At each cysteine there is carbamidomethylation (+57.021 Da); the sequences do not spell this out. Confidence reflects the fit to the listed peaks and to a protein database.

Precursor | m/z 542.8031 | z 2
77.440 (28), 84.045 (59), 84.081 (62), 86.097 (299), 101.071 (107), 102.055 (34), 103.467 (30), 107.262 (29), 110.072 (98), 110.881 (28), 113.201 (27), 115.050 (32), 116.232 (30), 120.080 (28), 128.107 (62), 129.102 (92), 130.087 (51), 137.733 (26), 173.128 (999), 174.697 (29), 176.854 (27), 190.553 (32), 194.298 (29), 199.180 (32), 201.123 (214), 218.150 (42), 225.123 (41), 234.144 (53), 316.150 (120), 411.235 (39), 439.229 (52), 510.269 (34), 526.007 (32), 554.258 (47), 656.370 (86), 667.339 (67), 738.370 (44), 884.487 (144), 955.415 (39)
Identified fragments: y2 +AK 218.150; y6 656.370; y8 +DL 884.487; b2 +TV 201.123; b3 +D 316.150; y1-H2O 129.102; y1-NH3 130.087; a2 173.128; int(LSTH) 439.229; immonium K-NH3 84.081; immonium L/I 86.097; immonium H 110.072
Proposed peptide: TVDLSTHLAK, probability 0.90
Mods: none | Molecular formula: C47H81N13O16 | Calculated monoisotopic mass: 1083.5924 Da | Error: -0.7 ppm | Cleavages seen: 4 of 9 | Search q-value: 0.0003 | From protein: Dolichyl-diphosphooligosaccharide--protein glycosyltransferase subunit 1 (RPN1, A0A671VF76) | Location: 39-48 | Species: Sparus aurata | Measured neutral mass: 1083.592 Da | Residues the ladder does not order: T1-V2, S5-L8, A9-K10

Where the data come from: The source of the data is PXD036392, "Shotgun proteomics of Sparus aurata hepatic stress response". The specimen is from Sparus aurata. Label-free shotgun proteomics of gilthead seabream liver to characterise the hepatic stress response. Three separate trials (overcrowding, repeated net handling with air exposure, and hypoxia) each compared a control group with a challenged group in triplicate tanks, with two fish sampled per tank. Proteins were proteolysed with trypsin. The instrument in this experiment was Q Exactive.